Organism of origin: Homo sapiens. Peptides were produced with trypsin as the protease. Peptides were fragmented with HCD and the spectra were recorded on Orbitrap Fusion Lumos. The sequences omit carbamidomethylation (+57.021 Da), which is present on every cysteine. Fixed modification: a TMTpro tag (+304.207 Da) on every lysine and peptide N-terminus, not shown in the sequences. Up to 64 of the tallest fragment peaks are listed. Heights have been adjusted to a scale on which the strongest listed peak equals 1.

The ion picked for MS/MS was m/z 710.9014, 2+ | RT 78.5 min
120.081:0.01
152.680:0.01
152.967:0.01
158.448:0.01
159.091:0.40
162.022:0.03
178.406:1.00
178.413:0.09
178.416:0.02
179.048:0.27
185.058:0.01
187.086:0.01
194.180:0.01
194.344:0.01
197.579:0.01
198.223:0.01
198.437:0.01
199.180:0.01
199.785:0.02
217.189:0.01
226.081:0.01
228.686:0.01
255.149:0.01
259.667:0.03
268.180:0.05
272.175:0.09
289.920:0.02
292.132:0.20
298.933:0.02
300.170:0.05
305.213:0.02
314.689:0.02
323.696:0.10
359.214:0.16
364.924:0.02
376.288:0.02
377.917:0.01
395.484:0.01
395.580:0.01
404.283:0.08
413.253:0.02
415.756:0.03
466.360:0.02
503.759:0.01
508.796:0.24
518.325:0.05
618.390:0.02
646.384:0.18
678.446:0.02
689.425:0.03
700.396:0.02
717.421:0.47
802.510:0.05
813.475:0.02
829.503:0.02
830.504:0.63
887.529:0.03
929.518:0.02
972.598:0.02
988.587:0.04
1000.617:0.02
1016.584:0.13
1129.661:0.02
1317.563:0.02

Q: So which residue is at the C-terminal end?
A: Cysteine, i.e. C.

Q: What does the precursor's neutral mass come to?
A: 1419.788 Da. Working: subtract the proton mass 1.00728 from the m/z, then multiply by 2.

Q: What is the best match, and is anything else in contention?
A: VNQAIWLLC
Match probability: 99%

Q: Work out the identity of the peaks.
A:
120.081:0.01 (unknown)
152.680:0.01 (unknown)
152.967:0.01 (unknown)
158.448:0.01 (unknown)
159.091:0.40 (imm W)
162.022:0.03 (unknown)
178.406:1.00 (unknown)
178.413:0.09 (unknown)
178.416:0.02 (unknown)
179.048:0.27 (y1)
185.058:0.01 (unknown)
187.086:0.01 (unknown)
194.180:0.01 (unknown)
194.344:0.01 (unknown)
197.579:0.01 (unknown)
198.223:0.01 (unknown)
198.437:0.01 (unknown)
199.180:0.01 (unknown)
199.785:0.02 (unknown)
217.189:0.01 (unknown)
226.081:0.01 (unknown)
228.686:0.01 (unknown)
255.149:0.01 (unknown)
259.667:0.03 (unknown)
268.180:0.05 (unknown)
272.175:0.09 (internal-IW-CO)
289.920:0.02 (unknown)
292.132:0.20 (y2)
298.933:0.02 (unknown)
300.170:0.05 (internal-IW)
305.213:0.02 (cleaved tag)
314.689:0.02 (unknown)
323.696:0.10 (unknown)
359.214:0.16 (unknown)
364.924:0.02 (unknown)
376.288:0.02 (a1)
377.917:0.01 (unknown)
395.484:0.01 (unknown)
395.580:0.01 (unknown)
404.283:0.08 (b1)
413.253:0.02 (internal-IWL)
415.756:0.03 (unknown)
466.360:0.02 (unknown)
503.759:0.01 (unknown)
508.796:0.24 (unknown)
518.325:0.05 (b2)
618.390:0.02 (a3)
646.384:0.18 (b3)
678.446:0.02 (unknown)
689.425:0.03 (a4)
700.396:0.02 (b4-NH3)
717.421:0.47 (b4)
802.510:0.05 (a5)
813.475:0.02 (b5-NH3)
829.503:0.02 (unknown)
830.504:0.63 (b5)
887.529:0.03 (unknown)
929.518:0.02 (unknown)
972.598:0.02 (unknown)
988.587:0.04 (a6)
1000.617:0.02 (unknown)
1016.584:0.13 (b6)
1129.661:0.02 (b7)
1317.563:0.02 (unknown)